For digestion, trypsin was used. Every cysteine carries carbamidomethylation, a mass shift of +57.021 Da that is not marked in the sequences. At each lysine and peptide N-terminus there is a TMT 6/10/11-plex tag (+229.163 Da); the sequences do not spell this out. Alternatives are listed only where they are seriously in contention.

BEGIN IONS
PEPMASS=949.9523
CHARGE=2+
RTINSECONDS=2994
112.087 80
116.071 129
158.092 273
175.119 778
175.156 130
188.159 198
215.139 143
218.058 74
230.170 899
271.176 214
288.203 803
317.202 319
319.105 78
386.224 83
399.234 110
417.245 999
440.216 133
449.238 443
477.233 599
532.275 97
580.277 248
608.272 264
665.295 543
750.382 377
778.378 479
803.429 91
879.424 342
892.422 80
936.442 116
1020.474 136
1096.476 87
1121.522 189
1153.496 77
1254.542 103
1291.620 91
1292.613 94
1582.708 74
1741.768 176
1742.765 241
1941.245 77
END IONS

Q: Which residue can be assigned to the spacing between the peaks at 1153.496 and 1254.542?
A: Delta = 101.046; match: threonine (T) (residue mass 101.048).

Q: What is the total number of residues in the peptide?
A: It contains 15 residues.

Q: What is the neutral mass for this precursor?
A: Evaluating 2 × (m/z − 1.00728) gives 1897.890 Da.

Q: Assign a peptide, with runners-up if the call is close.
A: SCMGLTGCGTIDELR, 0.99

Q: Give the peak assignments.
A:
417.245  y3
230.170  intact tag
288.203  y2
175.119  y1
477.233  b2
665.295  b4
778.378  b5
449.238  a2
750.382  a5
879.424  b6
317.202  b1
158.092  y1-17
608.272  b3
580.277  a3
271.176  y2-17
1121.522  y10
215.139  LT internal
1020.474  y9
936.442  b7
399.234  y3-18
1254.542  b10
532.275  y4
1292.613  y12 isotope
803.429  y7
1291.620  y12
1096.476  b8
112.087  imm. R-17
319.105  TGC internal
1153.496  b9
218.058  GC internal
1582.708  y14

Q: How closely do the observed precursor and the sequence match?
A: Theoretical m/z = 949.9522, thus error = +0.1 ppm.

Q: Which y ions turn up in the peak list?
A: y1, y2, y3, y4, y7, y9, y10, y12 and y14.